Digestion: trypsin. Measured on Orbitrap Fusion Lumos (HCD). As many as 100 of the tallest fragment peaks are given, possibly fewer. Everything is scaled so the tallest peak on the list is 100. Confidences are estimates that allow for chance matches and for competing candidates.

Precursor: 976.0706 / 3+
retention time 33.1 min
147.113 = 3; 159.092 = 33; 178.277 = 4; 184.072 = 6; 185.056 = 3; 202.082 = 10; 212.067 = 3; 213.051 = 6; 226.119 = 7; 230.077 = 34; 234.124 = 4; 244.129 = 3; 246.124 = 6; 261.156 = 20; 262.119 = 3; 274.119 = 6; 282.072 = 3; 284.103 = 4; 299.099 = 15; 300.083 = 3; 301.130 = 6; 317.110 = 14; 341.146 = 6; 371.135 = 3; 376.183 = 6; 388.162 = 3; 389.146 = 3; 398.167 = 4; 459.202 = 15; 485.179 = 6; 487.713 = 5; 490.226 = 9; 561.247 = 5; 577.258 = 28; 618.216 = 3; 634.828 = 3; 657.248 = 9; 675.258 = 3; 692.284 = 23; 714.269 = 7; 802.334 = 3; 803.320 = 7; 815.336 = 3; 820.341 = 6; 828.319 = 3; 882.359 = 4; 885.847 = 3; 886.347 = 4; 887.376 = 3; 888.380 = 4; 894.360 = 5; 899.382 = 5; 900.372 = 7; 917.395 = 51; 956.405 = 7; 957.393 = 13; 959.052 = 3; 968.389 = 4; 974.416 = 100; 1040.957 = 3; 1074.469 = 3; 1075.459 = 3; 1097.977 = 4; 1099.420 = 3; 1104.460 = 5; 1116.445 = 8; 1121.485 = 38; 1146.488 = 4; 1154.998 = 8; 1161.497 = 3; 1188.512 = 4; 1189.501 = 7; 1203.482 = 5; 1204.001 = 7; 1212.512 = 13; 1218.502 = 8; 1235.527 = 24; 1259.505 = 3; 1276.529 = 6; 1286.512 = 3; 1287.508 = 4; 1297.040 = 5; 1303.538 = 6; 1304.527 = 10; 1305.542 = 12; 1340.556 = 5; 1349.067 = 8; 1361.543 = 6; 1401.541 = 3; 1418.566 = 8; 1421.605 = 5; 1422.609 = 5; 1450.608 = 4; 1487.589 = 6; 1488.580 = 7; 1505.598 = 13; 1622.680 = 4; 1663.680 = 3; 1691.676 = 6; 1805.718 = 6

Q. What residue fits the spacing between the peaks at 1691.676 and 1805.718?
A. The two peaks differ by 114.042; this matches asparagine (N), residue mass 114.043.

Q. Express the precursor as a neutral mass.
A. A neutral mass of 2925.190 Da follows from (m/z − 1.00728) × 3.

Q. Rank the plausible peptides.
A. NDSWDNNNRSTGGSWNFGPQDSNDNK 99%

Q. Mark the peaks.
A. 147.11 is y1; 261.16 is y2; 376.18 is y3; 490.23 is y4; 577.26 is y5; 692.28 is y6; 820.34 is y7; 917.40 is y8; 459.20 is y8^2+; 974.42 is y9; 487.71 is y9^2+; 1121.49 is y10; 561.25 is y10^2+; 1235.53 is y11; 1421.61 is y12; 1622.68 is y15; 1040.96 is y19^2+; 1097.98 is y20^2+; 1155.00 is y21^2+; 1212.51 is y22^2+; 1305.54 is y23^2+; 1349.07 is y24^2+; 230.08 is b2; 317.11 is b3; 618.22 is b5; 1116.45 is b9; 1203.48 is b10; 1304.53 is b11; 1361.54 is b12; 1418.57 is b13; 1505.60 is b14; 1691.68 is b15; 1805.72 is b16; 244.13 is y2-17; 675.26 is y6-17; 802.33 is y7-18; 803.32 is y7-17; 899.38 is y8-18; 900.37 is y8-17; 956.41 is y9-18; 957.39 is y9-17; 1104.46 is y10-17; 1218.50 is y11-17; 1146.49 is y21-17^2+; 1204.00 is y22-17^2+; 1297.04 is y23-17^2+; 1340.56 is y24-17^2+; 212.07 is b2-18; 213.05 is b2-17; 299.10 is b3-18; 300.08 is b3-17; 485.18 is b4-18; 1099.42 is b9-17; 1286.51 is b11-18; 1287.51 is b11-17; 1401.54 is b13-17; 1487.59 is b14-18; 1488.58 is b14-17; 894.36 is b16-18^2+; 968.39 is b17-17^2+; 202.08 is a2; 1276.53 is a11; 1663.68 is a15; 226.12 is int. PQ; 234.12 is int. NF-28; 246.12 is int. SW-28; 262.12 is int. NF; 274.12 is int. SW; 301.13 is int. WN; 341.15 is int. PQD; 371.14 is int. DSW-18; 388.16 is int. SWN; 389.15 is int. DSW; 398.17 is int. GPQD; 657.25 is int. PQDSND; 159.09 is immonium W; 1422.61 is y12 13C

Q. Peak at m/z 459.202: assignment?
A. m/z 459.202, ion y8^2+, the last 8 residues (PQDSNDNK), charge 2+.

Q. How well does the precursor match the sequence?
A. theoretical_mz=976.0718; error=-1.2 ppm.

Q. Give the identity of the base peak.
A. m/z 974.416, ion y9, the last 9 residues (GPQDSNDNK), charge 1+.